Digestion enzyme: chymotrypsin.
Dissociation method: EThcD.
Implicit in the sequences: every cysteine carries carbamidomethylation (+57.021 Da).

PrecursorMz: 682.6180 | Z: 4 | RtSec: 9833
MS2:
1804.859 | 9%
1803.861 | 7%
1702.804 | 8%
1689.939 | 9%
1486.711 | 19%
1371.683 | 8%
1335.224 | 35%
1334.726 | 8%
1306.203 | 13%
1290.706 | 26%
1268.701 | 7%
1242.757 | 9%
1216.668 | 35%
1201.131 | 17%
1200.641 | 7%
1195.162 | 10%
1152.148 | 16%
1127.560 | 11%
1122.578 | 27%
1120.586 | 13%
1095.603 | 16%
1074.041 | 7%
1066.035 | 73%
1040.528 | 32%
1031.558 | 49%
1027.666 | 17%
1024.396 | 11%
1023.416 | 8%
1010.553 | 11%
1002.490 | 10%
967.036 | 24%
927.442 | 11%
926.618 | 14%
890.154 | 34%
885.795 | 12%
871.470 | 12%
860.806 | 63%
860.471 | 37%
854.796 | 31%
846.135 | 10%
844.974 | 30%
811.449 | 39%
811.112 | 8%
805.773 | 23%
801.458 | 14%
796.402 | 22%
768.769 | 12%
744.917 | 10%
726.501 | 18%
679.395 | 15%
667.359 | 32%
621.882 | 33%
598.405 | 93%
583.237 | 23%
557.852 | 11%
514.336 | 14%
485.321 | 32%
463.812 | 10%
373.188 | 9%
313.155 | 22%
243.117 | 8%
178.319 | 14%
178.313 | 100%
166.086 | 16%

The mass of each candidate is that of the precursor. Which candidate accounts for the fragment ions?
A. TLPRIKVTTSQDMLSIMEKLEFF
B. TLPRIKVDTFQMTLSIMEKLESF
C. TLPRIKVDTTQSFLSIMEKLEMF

A: TLPRIKVTTSQDMLSIMEKLEFF. Series b, y, c and z, matched ions: 35 for A, 11 for B and 19 for C.

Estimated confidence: very high, 99%
Peak identities:
ion	m/z
y1	166.086
y2	313.155
c8^2	463.812
c4	485.321
c9^2	514.336
c10^2	557.852
c5	598.405
c11^2	621.882
z5	667.359
c12^2	679.395
c6	726.501
c13^2	744.917
z6	796.402
c14^2	801.458
b21^3	805.773
c21^3	811.449
c15^2	844.974
b22^3	854.796
c22^3	860.471
c22^3 isotope	860.806
c8	926.618
z7	927.442
c17^2	967.036
c9	1027.666
c18^2	1031.558
z8	1040.528
z18^2	1066.035
y18^2	1074.041
c19^2	1095.603
z19^2	1122.578
z9	1127.560
c20^2	1152.148
c21^2	1216.668
c11	1242.757
z11	1371.683
z12	1486.711
z14+1	1702.804
z15+1	1803.861
z15+1 isotope	1804.859